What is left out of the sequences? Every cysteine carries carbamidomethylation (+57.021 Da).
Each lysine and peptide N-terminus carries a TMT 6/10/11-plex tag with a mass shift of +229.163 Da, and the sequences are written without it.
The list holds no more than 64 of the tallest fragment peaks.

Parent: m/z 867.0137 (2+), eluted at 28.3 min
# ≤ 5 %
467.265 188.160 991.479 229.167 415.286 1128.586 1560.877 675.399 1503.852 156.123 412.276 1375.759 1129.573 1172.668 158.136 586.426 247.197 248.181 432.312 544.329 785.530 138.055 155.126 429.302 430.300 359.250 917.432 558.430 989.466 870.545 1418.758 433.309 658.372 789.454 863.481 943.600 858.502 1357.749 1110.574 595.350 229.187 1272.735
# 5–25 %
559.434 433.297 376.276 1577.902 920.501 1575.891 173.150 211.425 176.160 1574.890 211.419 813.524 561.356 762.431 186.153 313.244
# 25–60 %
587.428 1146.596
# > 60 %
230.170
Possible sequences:
1. KPEGTSNQGK, 99%
Monoisotopic mass: 1732.0088 Da; Cleavages seen: 8 of 9; Taxon: Mus musculus; Observed mass: 1732.013 Da; Order not shown by the fragments: P2-E3
What each peak is: 376.28 -> y1+, 433.30 -> y2+, 561.36 -> y3+, 675.40 -> y4+, 762.43 -> y5+, 863.48 -> y6+, 920.50 -> y7+, 1146.60 -> y9+, 587.43 -> b1+, 813.52 -> b3+, 870.55 -> b4+, 1172.67 -> b7+, 1357.75 -> b9+, 359.25 -> y1-NH3+, 415.29 -> y2-H2O+, 544.33 -> y3-NH3+, 658.37 -> y4-NH3+, 1128.59 -> y9-H2O+, 1129.57 -> y9-NH3+, 559.43 -> a1+, 785.53 -> a3+, 858.50 -> prec-NH3++, 230.17 -> cleaved tag

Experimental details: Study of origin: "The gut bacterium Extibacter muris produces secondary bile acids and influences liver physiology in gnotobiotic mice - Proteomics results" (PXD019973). Derived from Mus musculus. Experimental condition: material: liver. The digestion used trypsin. Instrument = Q Exactive HF.